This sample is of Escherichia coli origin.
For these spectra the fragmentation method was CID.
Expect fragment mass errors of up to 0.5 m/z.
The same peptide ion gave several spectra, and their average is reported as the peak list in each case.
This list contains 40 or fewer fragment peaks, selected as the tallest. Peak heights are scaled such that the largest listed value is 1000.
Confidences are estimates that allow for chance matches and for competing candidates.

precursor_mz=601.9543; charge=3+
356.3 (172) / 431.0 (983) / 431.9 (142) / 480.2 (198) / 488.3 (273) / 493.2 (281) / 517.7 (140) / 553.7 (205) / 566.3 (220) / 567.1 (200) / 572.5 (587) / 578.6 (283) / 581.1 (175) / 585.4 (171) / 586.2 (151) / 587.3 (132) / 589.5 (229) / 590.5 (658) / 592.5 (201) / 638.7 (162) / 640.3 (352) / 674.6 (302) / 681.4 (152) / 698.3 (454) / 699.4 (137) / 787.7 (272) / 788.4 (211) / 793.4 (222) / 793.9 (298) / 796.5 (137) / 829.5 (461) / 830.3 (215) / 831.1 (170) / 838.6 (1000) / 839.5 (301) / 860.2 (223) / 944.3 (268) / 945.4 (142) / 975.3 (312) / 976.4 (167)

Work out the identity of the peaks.
y3 356.3
y4 493.2
y5 640.3
y7 860.2
y8 975.3
y8^2+ 488.3
y9^2+ 553.7
y11^2+ 638.7
y12^2+ 674.6
y14^2+ 787.7
y15^2+ 838.6
b6 585.4
b7 698.3
b8 829.5
b9 944.3
b14^2+ 793.4
b15^3+ 572.5
b7-17 681.4
b7 13C 699.4
b9 13C 945.4
y8 13C 976.4

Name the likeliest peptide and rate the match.
KTNLAGLMDGYFHHEA
Assignment confidence: 0.99

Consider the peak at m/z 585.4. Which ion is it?
The annotation at m/z 585.4 is b6, which stands for the first 6 residues (KTNLAG), charge 1+.